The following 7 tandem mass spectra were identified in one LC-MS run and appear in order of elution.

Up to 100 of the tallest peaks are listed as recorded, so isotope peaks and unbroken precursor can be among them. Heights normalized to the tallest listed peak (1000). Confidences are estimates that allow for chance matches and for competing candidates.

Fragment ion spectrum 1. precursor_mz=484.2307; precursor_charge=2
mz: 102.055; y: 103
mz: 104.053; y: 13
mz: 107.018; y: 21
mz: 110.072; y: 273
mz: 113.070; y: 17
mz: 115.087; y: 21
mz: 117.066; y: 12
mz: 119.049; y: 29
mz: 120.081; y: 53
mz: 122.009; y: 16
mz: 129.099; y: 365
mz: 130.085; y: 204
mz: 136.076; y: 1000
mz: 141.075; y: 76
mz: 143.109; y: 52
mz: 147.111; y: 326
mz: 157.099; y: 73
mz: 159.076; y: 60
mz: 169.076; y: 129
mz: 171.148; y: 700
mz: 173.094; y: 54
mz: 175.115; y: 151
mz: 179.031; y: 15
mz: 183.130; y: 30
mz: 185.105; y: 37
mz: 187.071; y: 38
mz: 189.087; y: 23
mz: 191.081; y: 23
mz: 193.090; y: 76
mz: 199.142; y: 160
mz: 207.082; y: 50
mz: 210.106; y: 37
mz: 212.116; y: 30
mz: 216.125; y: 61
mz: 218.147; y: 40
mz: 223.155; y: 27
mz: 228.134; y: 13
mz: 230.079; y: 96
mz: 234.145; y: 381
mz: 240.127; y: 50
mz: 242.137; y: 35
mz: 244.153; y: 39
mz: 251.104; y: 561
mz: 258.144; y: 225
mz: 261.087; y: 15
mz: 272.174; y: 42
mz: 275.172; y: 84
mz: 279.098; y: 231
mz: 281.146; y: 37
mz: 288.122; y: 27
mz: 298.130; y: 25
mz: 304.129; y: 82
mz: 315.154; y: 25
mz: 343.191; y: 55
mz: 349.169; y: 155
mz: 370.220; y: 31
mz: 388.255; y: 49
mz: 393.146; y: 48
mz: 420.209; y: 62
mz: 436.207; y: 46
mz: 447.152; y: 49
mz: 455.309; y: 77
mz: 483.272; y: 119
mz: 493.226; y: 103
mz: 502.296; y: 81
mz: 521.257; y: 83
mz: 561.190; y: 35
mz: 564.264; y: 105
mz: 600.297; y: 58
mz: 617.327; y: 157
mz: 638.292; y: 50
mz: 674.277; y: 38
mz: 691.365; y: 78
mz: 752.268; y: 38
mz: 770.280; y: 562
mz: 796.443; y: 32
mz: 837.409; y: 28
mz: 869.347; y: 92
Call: EGYDNIQK at M+1 (99%)
Matched peaks: 102.055 [a1], 130.085 [y1-NH3], 136.076 [Imm-Y], 147.111 [y1], 159.076 [a2], 187.071 [b2], 258.144 [y2-NH3], 275.172 [y2], 388.255 [y3], 447.152 [b4-H2O], 502.296 [y4], 561.190 [b5-H2O], 600.297 [y5-NH3], 617.327 [y5], 674.277 [b6-H2O], 837.409 [y7]

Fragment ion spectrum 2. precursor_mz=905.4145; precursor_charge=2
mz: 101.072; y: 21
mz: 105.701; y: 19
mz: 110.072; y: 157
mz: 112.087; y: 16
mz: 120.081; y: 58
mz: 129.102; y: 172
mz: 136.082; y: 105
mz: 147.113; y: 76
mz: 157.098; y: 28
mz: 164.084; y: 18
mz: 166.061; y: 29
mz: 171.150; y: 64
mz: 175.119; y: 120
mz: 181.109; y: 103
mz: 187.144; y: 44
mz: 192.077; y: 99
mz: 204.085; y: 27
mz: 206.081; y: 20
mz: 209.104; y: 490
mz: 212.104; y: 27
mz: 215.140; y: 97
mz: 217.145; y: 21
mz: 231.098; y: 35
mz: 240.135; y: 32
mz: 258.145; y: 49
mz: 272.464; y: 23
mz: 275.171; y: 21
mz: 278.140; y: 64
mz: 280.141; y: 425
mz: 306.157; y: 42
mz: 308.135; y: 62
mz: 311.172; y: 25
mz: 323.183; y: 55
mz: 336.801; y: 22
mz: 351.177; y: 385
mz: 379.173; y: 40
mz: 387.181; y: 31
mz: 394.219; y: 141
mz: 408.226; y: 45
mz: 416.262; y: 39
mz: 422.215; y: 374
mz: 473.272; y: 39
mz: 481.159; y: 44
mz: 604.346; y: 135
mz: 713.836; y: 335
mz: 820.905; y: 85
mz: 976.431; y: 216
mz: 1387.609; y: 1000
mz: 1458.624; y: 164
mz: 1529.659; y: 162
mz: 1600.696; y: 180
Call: AHAAAPGGAEPQC(+45.99)GELQR at M+1 (90%)
Matched peaks: 101.072 [Imm-Q], 110.072 [Imm-H], 112.087 [Imm-R-NH3], 175.119 [y1], 181.109 [a2], 209.104 [b2], 212.104 [internal-PGG], 240.135 [internal-AAP], 280.141 [b3], 311.172 [internal-AAAP], 323.183 [a4], 351.177 [b4], 394.219 [a5], 416.262 [y3], 422.215 [b5], 976.431 [y8], 1387.609 [y13]

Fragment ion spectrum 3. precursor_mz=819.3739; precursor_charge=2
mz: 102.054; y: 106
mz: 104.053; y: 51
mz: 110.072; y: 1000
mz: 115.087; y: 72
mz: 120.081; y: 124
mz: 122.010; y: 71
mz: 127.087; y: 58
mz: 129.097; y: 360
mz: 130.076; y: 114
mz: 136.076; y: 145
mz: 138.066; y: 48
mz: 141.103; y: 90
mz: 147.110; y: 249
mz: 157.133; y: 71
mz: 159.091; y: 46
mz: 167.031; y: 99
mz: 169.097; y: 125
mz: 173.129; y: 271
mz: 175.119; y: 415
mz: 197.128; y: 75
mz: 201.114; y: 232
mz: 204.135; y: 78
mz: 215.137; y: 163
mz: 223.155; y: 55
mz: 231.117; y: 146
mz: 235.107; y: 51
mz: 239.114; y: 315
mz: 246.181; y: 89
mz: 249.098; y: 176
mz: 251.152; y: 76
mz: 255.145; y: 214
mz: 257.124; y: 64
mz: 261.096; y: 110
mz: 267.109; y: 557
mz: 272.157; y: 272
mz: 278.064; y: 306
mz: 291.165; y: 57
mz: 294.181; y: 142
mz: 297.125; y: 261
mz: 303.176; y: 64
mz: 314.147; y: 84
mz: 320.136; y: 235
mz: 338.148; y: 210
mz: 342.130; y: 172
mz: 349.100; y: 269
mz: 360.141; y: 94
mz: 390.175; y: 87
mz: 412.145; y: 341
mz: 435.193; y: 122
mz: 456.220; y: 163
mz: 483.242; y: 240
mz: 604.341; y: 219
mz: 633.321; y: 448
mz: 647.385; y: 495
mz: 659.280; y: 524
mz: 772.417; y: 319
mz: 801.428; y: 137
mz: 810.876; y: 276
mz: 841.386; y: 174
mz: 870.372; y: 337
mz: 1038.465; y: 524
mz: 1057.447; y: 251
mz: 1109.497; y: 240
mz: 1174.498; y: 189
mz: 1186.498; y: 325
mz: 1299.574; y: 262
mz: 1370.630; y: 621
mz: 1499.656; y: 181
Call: HEAIETDTAAYMER at M+1 (90%)
Matched peaks: 102.054 [Imm-E], 104.053 [Imm-M], 110.072 [Imm-H], 136.076 [Imm-Y], 175.119 [y1], 239.114 [a2], 249.098 [b2-H2O], 267.109 [b2], 320.136 [b3-H2O], 338.148 [b3], 435.193 [y3], 841.386 [y7], 1057.447 [y9], 1186.498 [y10], 1299.574 [y11], 1370.630 [y12], 1499.656 [y13]

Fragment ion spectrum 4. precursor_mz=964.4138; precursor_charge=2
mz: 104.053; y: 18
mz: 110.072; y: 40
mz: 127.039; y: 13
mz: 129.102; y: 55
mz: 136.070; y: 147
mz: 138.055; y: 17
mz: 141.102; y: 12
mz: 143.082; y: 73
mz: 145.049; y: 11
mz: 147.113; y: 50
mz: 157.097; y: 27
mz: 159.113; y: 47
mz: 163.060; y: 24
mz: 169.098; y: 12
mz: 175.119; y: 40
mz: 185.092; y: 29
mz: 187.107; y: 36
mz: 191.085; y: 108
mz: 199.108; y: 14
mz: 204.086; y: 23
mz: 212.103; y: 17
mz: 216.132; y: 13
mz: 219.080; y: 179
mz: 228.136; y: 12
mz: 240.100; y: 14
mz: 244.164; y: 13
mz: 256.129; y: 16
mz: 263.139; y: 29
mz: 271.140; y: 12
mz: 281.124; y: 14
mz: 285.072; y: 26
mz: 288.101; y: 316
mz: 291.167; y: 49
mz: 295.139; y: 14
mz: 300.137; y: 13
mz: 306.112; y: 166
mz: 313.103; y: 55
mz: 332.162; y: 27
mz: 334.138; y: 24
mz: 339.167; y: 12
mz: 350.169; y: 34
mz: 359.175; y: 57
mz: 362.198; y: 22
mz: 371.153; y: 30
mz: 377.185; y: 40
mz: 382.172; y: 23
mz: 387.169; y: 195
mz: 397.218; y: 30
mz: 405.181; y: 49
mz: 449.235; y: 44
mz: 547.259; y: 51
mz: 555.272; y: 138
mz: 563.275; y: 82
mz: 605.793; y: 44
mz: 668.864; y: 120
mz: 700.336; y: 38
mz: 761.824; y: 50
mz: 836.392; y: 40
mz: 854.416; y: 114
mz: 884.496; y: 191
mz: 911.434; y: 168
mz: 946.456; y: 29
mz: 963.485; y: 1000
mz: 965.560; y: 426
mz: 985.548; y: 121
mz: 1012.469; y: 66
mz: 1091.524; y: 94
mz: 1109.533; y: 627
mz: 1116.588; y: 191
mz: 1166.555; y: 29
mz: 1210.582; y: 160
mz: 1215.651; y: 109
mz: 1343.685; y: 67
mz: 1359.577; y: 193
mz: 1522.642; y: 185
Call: SMSVYC(+45.99)TPTGPGHNSAGSK at M+1 (99%)
Matched peaks: 104.053 [Imm-M], 110.072 [Imm-H], 129.102 [y1-H2O], 147.113 [y1], 159.113 [internal-SV-CO], 169.098 [internal-SV-H2O], 187.107 [internal-SV], 191.085 [a2], 199.108 [internal-TP], 212.103 [internal-GPG], 216.132 [y2-H2O], 219.080 [b2], 256.129 [internal-PTG], 263.139 [internal-VY], 288.101 [b3-H2O], 291.167 [y3], 306.112 [b3], 332.162 [internal-SVY-H2O], 350.169 [internal-SVY], 377.185 [a4], 387.169 [b4-H2O], 405.181 [b4], 449.235 [y5], 547.259 [internal-PTGPGH], 555.272 [y12²⁺], 563.275 [y6], 605.793 [y13²⁺], 700.336 [y7], 761.824 [y15²⁺], 854.416 [y9], 911.434 [y10], 1091.524 [y12-H2O], 1109.533 [y12], 1210.582 [y13], 1359.577 [y14], 1522.642 [y15]

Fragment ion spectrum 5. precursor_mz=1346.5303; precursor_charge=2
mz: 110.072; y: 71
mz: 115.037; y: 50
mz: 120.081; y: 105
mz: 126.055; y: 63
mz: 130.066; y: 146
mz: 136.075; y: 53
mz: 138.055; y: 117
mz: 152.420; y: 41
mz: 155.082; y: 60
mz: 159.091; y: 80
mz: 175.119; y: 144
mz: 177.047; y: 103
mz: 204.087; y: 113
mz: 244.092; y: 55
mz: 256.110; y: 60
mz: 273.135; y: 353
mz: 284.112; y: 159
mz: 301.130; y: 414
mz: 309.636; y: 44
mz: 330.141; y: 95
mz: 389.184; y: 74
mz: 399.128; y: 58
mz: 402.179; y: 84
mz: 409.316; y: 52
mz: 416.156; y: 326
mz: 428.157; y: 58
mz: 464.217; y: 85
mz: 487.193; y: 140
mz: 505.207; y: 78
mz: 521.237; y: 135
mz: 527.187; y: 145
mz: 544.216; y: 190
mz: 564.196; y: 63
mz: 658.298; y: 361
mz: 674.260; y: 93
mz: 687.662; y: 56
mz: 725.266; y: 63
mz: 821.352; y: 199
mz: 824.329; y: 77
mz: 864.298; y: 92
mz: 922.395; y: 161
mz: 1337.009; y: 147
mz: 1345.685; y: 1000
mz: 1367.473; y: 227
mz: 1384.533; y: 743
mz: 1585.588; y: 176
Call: NWDAGFGGSGASSNPC(+45.99)SETYHGPYAN (90%)
Matched peaks: 110.072 [Imm-H], 120.081 [Imm-F], 136.075 [Imm-Y], 155.082 [internal-GP], 159.091 [Imm-W], 244.092 [internal-DAG], 273.135 [a2], 301.130 [b2], 389.184 [internal-GPYA], 399.128 [b3-NH3], 402.179 [internal-TYH], 416.156 [b3], 464.217 [y4], 487.193 [b4], 521.237 [y5], 527.187 [b5-NH3], 544.216 [b5], 658.298 [y6], 674.260 [b6-NH3], 821.352 [y7], 922.395 [y8], 1384.533 [y12], 1585.588 [y14]

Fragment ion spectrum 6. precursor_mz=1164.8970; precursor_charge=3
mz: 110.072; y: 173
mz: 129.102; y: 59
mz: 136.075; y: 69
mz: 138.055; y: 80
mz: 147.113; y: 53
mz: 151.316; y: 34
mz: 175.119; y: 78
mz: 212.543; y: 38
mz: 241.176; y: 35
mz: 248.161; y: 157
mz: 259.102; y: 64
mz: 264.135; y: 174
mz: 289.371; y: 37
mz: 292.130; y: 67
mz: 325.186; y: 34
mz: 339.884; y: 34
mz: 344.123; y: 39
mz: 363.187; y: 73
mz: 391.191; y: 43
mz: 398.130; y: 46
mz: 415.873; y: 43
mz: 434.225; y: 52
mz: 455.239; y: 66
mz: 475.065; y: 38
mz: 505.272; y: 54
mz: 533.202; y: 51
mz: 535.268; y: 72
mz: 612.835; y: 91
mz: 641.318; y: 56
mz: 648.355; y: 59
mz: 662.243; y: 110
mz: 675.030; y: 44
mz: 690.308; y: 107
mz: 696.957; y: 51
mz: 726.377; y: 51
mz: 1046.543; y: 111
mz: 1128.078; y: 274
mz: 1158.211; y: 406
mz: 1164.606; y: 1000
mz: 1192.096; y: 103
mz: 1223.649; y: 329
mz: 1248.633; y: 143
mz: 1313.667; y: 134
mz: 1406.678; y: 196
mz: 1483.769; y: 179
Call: QYSGNEGEELEYVITGTHPYPPGPGVALTADTK at M+2 (85%)
Matched peaks: 110.072 [Imm-H], 129.102 [y1-H2O], 136.075 [Imm-Y], 147.113 [y1], 248.161 [y2], 259.102 [internal-SGN], 264.135 [a2], 292.130 [b2], 325.186 [internal-PGVA], 363.187 [y3], 434.225 [y4], 505.272 [internal-PPGPGV], 533.202 [b5-NH3], 535.268 [y5], 648.355 [y6], 662.243 [b6-NH3], 1046.543 [y21²⁺], 1128.078 [y22²⁺], 1158.211 [precursor-H2O³⁺], 1223.649 [y13], 1313.667 [y25²⁺], 1406.678 [y27²⁺], 1483.769 [y15]

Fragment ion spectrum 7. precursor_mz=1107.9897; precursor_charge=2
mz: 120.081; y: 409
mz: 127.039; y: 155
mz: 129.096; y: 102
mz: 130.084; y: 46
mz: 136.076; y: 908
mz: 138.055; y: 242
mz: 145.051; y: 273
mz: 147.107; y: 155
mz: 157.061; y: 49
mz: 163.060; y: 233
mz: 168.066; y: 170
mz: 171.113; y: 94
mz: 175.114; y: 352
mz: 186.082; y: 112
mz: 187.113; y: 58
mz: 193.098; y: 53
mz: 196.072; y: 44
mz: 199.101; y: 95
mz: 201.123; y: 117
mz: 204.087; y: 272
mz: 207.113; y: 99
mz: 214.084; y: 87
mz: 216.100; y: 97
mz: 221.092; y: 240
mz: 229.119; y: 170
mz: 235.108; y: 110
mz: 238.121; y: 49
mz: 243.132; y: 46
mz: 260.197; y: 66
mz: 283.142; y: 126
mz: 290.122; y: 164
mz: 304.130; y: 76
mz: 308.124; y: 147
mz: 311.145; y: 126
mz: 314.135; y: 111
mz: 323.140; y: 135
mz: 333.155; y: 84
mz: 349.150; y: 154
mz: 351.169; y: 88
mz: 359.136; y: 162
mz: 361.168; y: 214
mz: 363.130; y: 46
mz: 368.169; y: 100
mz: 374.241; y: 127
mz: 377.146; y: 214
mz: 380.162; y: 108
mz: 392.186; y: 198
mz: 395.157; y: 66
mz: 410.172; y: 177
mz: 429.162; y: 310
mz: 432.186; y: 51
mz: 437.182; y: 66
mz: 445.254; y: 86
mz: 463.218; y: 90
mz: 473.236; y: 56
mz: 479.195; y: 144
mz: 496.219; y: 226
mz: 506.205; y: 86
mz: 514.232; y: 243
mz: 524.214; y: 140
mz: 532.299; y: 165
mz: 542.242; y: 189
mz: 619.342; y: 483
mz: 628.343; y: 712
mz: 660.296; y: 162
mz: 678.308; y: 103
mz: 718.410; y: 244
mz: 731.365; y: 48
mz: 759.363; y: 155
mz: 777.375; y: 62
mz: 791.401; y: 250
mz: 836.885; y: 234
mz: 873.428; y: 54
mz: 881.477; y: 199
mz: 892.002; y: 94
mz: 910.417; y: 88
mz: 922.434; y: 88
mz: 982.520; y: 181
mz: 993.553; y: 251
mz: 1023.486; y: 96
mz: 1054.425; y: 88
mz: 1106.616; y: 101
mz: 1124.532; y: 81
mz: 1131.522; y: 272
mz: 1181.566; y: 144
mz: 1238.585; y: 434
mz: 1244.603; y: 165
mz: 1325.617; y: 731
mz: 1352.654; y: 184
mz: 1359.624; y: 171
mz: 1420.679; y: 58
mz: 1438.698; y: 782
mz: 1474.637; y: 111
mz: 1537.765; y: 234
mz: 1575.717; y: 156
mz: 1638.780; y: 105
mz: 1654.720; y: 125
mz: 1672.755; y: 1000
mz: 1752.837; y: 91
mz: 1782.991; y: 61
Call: YGSSFPTDDLC(+45.99)TYVSSANIK at M+1 (99%)
Matched peaks: 120.081 [Imm-F], 130.084 [y1-NH3], 136.076 [Imm-Y], 193.098 [a2], 221.092 [b2], 260.197 [y2], 308.124 [b3], 314.135 [internal-PTD], 374.241 [y3], 377.146 [b4-H2O], 395.157 [b4], 429.162 [internal-PTDD], 524.214 [b5-H2O], 542.242 [internal-PTDDL], 619.342 [y6], 718.410 [y7], 836.885 [y15²⁺], 881.477 [y8], 910.417 [y16²⁺], 982.520 [y9], 1131.522 [y10], 1244.603 [y11], 1359.624 [y12], 1575.717 [y14], 1672.755 [y15]

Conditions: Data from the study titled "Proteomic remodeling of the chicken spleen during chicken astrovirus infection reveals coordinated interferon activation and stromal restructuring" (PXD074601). The sample was obtained from Gallus gallus. Sample details: strain: specific-pathogen-free White Leghorn; material: spleen; time: 4 days post-infection. Digestion: trypsin. The instrument used was Q Exactive.